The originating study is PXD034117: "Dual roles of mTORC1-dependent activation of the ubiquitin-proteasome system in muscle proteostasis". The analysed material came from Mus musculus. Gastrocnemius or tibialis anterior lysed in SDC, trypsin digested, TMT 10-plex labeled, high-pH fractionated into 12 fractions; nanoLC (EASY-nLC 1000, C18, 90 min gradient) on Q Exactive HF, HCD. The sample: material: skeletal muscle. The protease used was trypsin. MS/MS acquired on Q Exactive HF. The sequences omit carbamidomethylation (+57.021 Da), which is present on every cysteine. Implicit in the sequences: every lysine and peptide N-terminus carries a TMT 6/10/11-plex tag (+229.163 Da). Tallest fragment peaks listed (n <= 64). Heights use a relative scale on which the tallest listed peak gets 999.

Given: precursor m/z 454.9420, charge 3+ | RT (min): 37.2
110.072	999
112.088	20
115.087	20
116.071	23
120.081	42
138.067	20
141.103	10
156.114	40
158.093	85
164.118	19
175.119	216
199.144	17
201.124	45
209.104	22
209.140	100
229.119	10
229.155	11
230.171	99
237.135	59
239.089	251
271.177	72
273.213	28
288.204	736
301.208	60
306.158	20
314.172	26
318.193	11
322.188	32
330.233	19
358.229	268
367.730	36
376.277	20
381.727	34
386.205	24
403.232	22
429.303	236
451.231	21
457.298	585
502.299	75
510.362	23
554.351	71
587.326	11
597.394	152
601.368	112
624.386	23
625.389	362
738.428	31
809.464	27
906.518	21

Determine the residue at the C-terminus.
That is arginine (R).

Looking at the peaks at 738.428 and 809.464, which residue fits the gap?
The gap equals 71.036 and corresponds to alanine (A), which has a residue mass of 71.037.

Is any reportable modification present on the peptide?
The answer is no.

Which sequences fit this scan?
#1 AGVPAHVVDLR - 99%

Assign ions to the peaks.
175.119: y1 | 288.204: y2 | 403.232: y3 | 502.299: y4 | 601.368: y5 | 738.428: y6 | 809.464: y7 | 906.518: y8 | 301.208: b1 | 358.229: b2 | 457.298: b3 | 554.351: b4 | 625.389: b5 | 381.727: b6++ | 158.093: y1-NH3 | 271.177: y2-NH3 | 386.205: y3-NH3 | 273.213: a1 | 330.233: a2 | 429.303: a3 | 597.394: a5 | 199.144: int VV | 201.124: int DL-CO | 209.104: int AH | 209.140: int HV-CO | 229.119: int DL | 237.135: int HV | 306.158: int PAH | 314.172: int VVD | 451.231: int HVVD | 110.072: Imm-H | 112.088: Imm-R-NH3 | 230.171: whole tag

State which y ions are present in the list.
y1, y2, y3, y4, y5, y6, y7 and y8.

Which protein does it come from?
L-threonine aldolase (Tha1, Q6XPS7), residues 34 to 44.

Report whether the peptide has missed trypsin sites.
No.

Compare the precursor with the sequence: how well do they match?
The calculated m/z is 454.9400, so the error is +4.4 ppm.